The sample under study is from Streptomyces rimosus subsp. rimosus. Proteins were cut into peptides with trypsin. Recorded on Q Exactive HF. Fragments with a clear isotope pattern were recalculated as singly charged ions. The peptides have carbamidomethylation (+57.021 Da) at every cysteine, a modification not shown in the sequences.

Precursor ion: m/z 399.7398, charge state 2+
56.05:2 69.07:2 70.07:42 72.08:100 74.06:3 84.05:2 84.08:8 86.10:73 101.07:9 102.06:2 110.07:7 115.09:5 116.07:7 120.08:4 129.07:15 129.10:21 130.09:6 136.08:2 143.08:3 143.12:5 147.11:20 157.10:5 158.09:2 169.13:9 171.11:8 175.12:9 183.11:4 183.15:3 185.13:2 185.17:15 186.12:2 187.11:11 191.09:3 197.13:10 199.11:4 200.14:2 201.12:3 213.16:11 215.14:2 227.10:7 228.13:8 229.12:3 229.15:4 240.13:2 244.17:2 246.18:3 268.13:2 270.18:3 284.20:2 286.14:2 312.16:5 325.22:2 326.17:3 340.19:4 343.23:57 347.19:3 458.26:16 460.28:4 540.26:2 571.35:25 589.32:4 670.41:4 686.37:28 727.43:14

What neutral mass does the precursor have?
797.465 Da, found by subtracting 1.00728 from the m/z and multiplying the difference by 2.

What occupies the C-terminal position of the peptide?
K (lysine).

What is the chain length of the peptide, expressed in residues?
Length: 8 residues.

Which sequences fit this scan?
* AGVIDPVK - confident, 99%

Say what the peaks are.
| m/z | ion |
|---|---|
| 70.07 | immonium P |
| 72.08 | immonium V |
| 84.08 | immonium K-NH3 |
| 86.10 | immonium L/I |
| 101.07 | a2 |
| 129.07 | b2 |
| 129.10 | y1-H2O |
| 130.09 | y1-NH3 |
| 147.11 | y1 |
| 157.10 | int. GV |
| 169.13 | int. PV-CO |
| 185.17 | int. VI-CO |
| 197.13 | int. PV |
| 200.14 | a3 |
| 201.12 | int. ID-CO |
| 213.16 | int. VI |
| 228.13 | b3 |
| 229.12 | int. ID |
| 229.15 | y2-NH3 |
| 246.18 | y2 |
| 270.18 | int. GVI |
| 312.16 | int. DPV |
| 325.22 | y3-H2O |
| 326.17 | int. IDP |
| 343.23 | y3 |
| 458.26 | y4 |
| 571.35 | y5 |
| 670.41 | y6 |
| 727.43 | y7 |

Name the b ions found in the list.
b2 and b3.

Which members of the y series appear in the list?
y1, y2, y3, y4, y5, y6 and y7.

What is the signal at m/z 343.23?
m/z 343.23 corresponds to y3, i.e. the last 3 residues (PVK), charge 1+.

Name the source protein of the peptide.
Chaperonin GroEL (groL2, A0ABY3Z609), residues 491 to 498.